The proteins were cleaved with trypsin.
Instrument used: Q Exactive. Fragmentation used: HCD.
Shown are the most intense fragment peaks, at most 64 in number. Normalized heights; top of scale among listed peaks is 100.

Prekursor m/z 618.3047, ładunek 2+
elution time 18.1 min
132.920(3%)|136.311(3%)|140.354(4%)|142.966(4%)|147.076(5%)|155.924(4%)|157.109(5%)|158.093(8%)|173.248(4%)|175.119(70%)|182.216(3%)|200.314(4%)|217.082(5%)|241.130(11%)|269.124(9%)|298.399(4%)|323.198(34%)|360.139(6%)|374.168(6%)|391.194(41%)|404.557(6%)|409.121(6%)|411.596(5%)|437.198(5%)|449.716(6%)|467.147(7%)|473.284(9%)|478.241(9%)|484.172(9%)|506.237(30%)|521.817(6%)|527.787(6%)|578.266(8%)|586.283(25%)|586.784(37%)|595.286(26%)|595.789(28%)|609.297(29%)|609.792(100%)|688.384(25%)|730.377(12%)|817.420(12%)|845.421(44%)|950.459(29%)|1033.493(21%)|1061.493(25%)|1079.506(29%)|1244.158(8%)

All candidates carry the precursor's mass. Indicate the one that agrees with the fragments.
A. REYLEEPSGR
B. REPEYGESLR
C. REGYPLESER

Option: C; peptide: REGYPLESER. In terms of matched b and y ions, the counts are 4 for A, 4 for B and 8 for C.

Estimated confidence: 99%
Fragment matches:
ion	m/z
parent-NH3++	609.792
y1	175.119
b7	845.421
y3	391.194
b4	506.237
y9	1079.506
parent-H2O++	609.297
y8	950.459
b9	1061.493
a9	1033.493
a7	817.420
y6	730.377
a4	478.241
b2-NH3	269.124
y1-NH3	158.093
y3-NH3	374.168
int ES	217.082
y1-H2O	157.109